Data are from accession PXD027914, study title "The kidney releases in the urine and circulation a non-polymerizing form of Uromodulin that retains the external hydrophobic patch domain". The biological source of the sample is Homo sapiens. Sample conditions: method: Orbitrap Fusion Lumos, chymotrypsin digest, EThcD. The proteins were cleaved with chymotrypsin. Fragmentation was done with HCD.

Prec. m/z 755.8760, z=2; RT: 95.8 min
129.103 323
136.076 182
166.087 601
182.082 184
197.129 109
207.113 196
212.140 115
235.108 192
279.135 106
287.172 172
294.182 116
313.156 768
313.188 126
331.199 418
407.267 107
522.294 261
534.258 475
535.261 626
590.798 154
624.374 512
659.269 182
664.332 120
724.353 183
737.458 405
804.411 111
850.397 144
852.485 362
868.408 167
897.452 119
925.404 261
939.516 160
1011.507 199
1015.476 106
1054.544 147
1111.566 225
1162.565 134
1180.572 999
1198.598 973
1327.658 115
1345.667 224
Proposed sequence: KTTPPVLDSDGSFF
P(correct): 0.99
PTMs: none; Chemical formula: C69H103N15O23; Error: +1.5 ppm; Explained intensity: 59%; Measured neutral mass: 1509.737 Da
Assignments: {"b12": 1198.598, "y2": 313.156, "y1": 166.087, "b6": 624.374, "b3": 331.199, "b7": 737.458, "b8": 852.485, "internal PPVLD": 522.294, "b11": 1111.566, "b13": 1345.667, "internal SF-CO": 207.113, "internal SF": 235.108, "y6": 659.269, "b9": 939.516, "b12-H2O++": 590.798, "b10": 1054.544, "b3-H2O": 313.188, "b13-H2O++": 664.332, "internal PPV": 294.182, "b2-H2O": 212.140, "b13-H2O": 1327.658, "internal PV": 197.129, "internal PPVL": 407.267}